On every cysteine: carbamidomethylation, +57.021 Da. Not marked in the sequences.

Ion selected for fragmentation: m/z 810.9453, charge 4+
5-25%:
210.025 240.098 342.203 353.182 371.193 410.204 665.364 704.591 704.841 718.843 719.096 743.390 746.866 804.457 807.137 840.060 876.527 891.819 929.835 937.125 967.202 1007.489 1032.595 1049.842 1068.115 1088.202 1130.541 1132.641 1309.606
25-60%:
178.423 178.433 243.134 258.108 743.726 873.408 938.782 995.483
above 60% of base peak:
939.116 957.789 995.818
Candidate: LEVLNFDFQANAQLSNPKINPLALKESVK
Reliability: 0.60
Also possible: another sequence or form 0.40
Measured neutral mass: 3239.752 Da
Assigned peaks: 243.134 b2, 342.203 b3, 967.202 y26 3+, 1032.595 y19 2+, 1068.115 y20 2+

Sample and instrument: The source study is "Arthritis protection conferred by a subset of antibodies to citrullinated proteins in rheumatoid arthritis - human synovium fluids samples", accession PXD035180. Source organism: Homo sapiens. Conditions of this sample: material: synovial fluid, immunoprecipitated; clinical group: rheumatoid arthritis. Cleaved with trypsin. Setup: Orbitrap Fusion Lumos, HCD.